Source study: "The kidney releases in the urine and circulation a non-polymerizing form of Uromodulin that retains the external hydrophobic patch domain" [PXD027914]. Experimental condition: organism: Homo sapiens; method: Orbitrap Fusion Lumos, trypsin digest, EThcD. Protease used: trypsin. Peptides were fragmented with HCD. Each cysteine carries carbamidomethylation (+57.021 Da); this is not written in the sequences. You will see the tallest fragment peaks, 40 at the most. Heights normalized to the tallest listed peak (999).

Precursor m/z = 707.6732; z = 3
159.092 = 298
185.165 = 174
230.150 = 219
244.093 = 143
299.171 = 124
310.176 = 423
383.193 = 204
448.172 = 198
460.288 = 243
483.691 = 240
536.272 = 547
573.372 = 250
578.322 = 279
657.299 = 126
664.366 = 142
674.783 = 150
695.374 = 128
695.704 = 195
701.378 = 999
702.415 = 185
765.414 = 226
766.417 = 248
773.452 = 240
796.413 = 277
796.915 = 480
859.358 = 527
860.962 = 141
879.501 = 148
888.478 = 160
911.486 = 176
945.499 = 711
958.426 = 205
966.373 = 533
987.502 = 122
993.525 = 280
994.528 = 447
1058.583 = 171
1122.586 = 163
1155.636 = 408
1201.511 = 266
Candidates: {"(pyro)-QGKEDCHGAPLGDAEIALTR": "fairly confident"}
Elemental formula: C88H141N27O32S | Calculated monoisotopic mass: 2119.9957 Da | Precursor mass error: +1.0 ppm | Intensity explained: 37% | Cleavages seen: 9 of 19 | Precursor neutral mass: 2119.998 Da | Order not fixed by the main ion series: Q1-G8, A17-R20
Assigned peaks:
244.093	int. GDA
383.193	int. PLGD
448.172	b8++
460.288	y4
483.691	b9++
573.372	y5
578.322	y11++
674.783	b13++
702.415	y6
773.452	y7
888.478	y8
945.499	y9
966.373	b9
1058.583	y10
1155.636	y11
Apparently also in the isolation window: QGLTKPVSWQDLTKPEYK [z=3] - b3 299.171, y2 310.176, y4 536.272, y5 664.366, y6 765.414, y8 993.525